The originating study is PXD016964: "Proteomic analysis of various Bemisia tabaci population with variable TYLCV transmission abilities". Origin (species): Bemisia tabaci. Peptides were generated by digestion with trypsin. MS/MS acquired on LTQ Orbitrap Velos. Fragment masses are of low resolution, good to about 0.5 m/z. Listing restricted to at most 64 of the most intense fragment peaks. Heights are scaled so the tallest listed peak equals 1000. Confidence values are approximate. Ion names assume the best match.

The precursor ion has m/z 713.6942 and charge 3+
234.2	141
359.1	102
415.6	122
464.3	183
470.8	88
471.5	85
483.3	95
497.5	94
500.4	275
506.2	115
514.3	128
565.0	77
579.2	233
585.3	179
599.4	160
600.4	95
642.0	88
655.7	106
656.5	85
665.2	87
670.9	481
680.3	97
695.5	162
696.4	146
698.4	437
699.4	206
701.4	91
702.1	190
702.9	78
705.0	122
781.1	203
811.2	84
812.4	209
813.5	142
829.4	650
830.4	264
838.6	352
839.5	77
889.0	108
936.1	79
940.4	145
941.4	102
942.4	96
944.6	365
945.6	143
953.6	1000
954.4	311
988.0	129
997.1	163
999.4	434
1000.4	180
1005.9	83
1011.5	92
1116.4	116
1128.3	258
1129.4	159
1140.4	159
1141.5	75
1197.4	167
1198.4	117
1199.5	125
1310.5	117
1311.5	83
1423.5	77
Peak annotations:
y2: 234.2
y4: 464.3
y5: 579.2
y7: 829.4
y9: 999.4
y9++: 500.4
y10: 1128.3
y10++: 565.0
y11: 1199.5
y18++: 1005.9
y18+++: 670.9
b4: 514.3
b5: 585.3
b6: 698.4
b7: 812.4
b8: 940.4
b8++: 470.8
b9: 1011.5
b9++: 506.2
b10: 1140.4
b11: 1197.4
b11++: 599.4
b14++: 781.1
b15++: 838.6
b16++: 889.0
b17++: 953.6
b6-H2O: 680.3
b17-H2O++: 944.6
b18-H2O++: 988.0
b12 or y12-NH3: 1310.5
b6 13C: 699.4
y7 13C: 830.4
b8 13C: 941.4
y9 13C: 1000.4
y10 13C: 1129.4
b10 13C: 1141.5
b11 13C: 1198.4
Peptide call: ERVEAINQAEGIIHDTESK
Probability: 99%
Alternative assignments: none
Modified residues: none
Neutral mass: 2138.061 Da